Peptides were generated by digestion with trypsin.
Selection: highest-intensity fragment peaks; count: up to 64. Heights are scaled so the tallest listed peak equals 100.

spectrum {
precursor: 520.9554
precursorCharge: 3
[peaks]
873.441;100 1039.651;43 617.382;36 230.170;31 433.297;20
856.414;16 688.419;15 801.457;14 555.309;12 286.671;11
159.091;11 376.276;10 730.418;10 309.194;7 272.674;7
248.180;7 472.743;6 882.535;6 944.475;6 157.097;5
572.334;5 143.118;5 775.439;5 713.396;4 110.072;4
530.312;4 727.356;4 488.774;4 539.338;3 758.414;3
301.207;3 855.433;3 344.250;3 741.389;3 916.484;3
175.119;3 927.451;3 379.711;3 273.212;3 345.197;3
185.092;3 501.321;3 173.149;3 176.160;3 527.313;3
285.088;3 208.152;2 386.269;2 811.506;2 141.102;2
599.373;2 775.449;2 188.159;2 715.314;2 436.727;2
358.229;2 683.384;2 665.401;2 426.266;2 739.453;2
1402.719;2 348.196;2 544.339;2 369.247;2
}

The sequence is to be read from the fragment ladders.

With a charge of 3+, the precursor at m/z 520.9554 amounts to 1559.844 Da as a neutral molecule.

Stepping through the y ions from the C-terminus, beginning from water plus a proton (19.018):
y1 376.276: +357.258 = K(+229.16)
y2 433.297: +57.021 = G
y4 617.382: +184.085 = perhaps P + S (order unknown)
y5 688.419: +71.037 = A
How far from the last y ion to MH+? 872.43 = a gap that this step does not resolve

b ions: N-terminus first, starting mass one proton (1.007):
b1 386.269: +385.262 = R with the terminal +229.16
b? 572.334: +186.065 = perhaps W, or A + D, or E + G (order unknown)
b? 758.414: +186.080 = W
b? 873.441: +115.027 = D
b? 944.475: +71.034 = A

These singly charged ions give only part of the sequence: (tmt)-R(186.065 Da)WDA(184.085 Da)GK(tmt).

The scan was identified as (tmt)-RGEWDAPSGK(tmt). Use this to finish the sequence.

GE weighs 186.064, for the gap of 186.065.
PS weighs 184.085, for the gap of 184.085.
Whole peptide: calculated 1559.846 Da, measured 1559.844.

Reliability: 99%
Explained peaks: b5 (873.44) | y4 (617.38) | intact tag (230.17) | y2 (433.30) | b5-17 (856.41) | y5 (688.42) | b3-17 (555.31) | b3^2+ (286.67) | imm. W (159.09) | y1 (376.28) | a4 (730.42) | y4^2+ (309.19) | b6^2+ (472.74) | b6 (944.48) | internal PS-28 (157.10) | b3 (572.33) | b4 (758.41) | b5-18 (855.43) | b4-17 (741.39) | a6 (916.48) | b6-17 (927.45) | b4^2+ (379.71) | internal PS (185.09) | b1 (386.27) | y4-18 (599.37) | b2-17 (426.27) | a3 (544.34)